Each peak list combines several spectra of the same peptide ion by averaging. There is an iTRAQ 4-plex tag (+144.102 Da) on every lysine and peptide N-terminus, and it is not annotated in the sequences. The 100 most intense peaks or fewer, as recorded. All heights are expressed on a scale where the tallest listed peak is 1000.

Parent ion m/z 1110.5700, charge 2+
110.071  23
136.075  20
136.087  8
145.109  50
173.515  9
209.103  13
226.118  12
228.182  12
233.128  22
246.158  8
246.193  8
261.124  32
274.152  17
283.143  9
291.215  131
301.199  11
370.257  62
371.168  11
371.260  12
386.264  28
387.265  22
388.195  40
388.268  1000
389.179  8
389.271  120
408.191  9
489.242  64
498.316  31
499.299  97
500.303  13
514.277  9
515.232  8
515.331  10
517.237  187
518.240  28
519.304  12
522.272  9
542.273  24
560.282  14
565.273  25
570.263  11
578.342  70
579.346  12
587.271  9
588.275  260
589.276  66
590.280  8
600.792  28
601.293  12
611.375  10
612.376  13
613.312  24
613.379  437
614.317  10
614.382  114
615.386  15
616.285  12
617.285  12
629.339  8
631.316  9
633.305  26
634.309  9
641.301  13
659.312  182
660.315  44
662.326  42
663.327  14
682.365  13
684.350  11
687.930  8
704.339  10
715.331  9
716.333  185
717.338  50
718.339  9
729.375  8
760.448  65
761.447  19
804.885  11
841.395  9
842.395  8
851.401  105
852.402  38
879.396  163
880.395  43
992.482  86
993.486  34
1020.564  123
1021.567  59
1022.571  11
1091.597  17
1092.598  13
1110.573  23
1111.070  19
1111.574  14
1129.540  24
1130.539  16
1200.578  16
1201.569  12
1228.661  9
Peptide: ENEAAGYIHAPYFPQPK [99%]
Modified residues: only the fixed ones; Elemental formula: C98[13C]6H150N24[15N]2O28; Theoretical neutral mass: 2219.1255 Da; Explained intensity: 90%; Bond coverage: 14 of 16; Order taken from the database: P11-Y12, P14-Q15
Annotation:
m/z 110.071: H immonium
m/z 136.075: Y immonium
m/z 145.109: cleaved tag
m/z 209.103: internal HA
m/z 226.118: internal PQ
m/z 233.128: internal PY-28
m/z 246.158: a1
m/z 261.124: internal PY
m/z 274.152: b1
m/z 291.215: y1
m/z 370.257: y2-18
m/z 371.168: b2-17
m/z 371.260: y2-18 isotope
m/z 388.195: b2
m/z 388.268: y2
m/z 389.271: y2 isotope
m/z 408.191: internal PYF
m/z 489.242: a3
m/z 498.316: y3-18
m/z 499.299: y3-17
m/z 500.303: y3-17 isotope
m/z 517.237: b3
m/z 518.240: b3 isotope
m/z 560.282: a4
m/z 565.273: b9^2
m/z 570.263: b4-18
m/z 588.275: b4
m/z 589.276: b4 isotope
m/z 590.280: b4 2nd isotope
m/z 600.792: b10^2
m/z 601.293: b10^2 isotope
m/z 613.379: y4
m/z 614.382: y4 isotope
m/z 615.386: y4 2nd isotope
m/z 631.316: a5
m/z 633.305: internal PYFPQ
m/z 634.309: internal PYFPQ isotope
m/z 641.301: b5-18
m/z 659.312: b5
m/z 660.315: b5 isotope
m/z 716.333: b6
m/z 717.338: b6 isotope
m/z 718.339: b6 2nd isotope
m/z 760.448: y5
m/z 761.447: y5 isotope
m/z 851.401: a7
m/z 852.402: a7 isotope
m/z 879.396: b7
m/z 880.395: b7 isotope
m/z 992.482: b8
m/z 993.486: b8 isotope
m/z 1020.564: y7
m/z 1021.567: y7 isotope
m/z 1022.571: y7 2nd isotope
m/z 1091.597: y8
m/z 1092.598: y8 isotope
m/z 1110.573: precursor^2
m/z 1111.070: precursor^2 isotope
m/z 1111.574: precursor^2 2nd isotope
m/z 1129.540: b9
m/z 1130.539: b9 isotope
m/z 1200.578: b10
m/z 1201.569: b10 isotope
m/z 1228.661: y9

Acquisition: The specimen is from Plasmodium falciparum. Fragmentation was done with HCD.